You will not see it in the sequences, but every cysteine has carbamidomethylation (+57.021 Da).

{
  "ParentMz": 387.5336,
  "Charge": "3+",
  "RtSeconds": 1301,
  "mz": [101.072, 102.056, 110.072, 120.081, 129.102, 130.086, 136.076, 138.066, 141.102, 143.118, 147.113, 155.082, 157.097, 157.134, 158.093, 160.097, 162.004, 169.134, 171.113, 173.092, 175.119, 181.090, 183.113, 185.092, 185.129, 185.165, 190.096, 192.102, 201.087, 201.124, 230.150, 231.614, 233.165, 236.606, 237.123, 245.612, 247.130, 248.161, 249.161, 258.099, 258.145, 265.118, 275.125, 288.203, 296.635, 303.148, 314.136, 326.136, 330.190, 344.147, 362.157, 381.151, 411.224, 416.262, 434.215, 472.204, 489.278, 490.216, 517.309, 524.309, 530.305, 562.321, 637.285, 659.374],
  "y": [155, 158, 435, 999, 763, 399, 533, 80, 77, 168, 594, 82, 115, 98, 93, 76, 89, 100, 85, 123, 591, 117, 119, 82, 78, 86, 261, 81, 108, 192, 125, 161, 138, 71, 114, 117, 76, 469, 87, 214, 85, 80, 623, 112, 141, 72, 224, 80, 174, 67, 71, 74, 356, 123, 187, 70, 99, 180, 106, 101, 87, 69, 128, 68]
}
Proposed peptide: HHSQFIYTK (confidence 99%)
Intensity explained: 56%
Bonds covered: 7 of 8
Interpreted peaks: 101.072 Imm-Q, 110.072 Imm-H, 120.081 Imm-F, 129.102 y1-H2O, 130.086 y1-NH3, 136.076 Imm-Y, 138.066 b2^2, 147.113 y1, 230.150 y2-H2O, 236.606 b4-H2O^2, 237.123 int. YT-CO, 245.612 b4^2, 247.130 a2, 248.161 y2, 265.118 int. YT, 275.125 b2, 344.147 b3-H2O, 362.157 b3, 411.224 y3, 472.204 b4-H2O, 490.216 b4, 524.309 y4, 637.285 b5

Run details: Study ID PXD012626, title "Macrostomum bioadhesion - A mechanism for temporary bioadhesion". The sample is from Macrostomum lignano. The sample: strain: DV1. The digestion used trypsin. The fragmentation method was HCD, and the measurements were made on Q Exactive.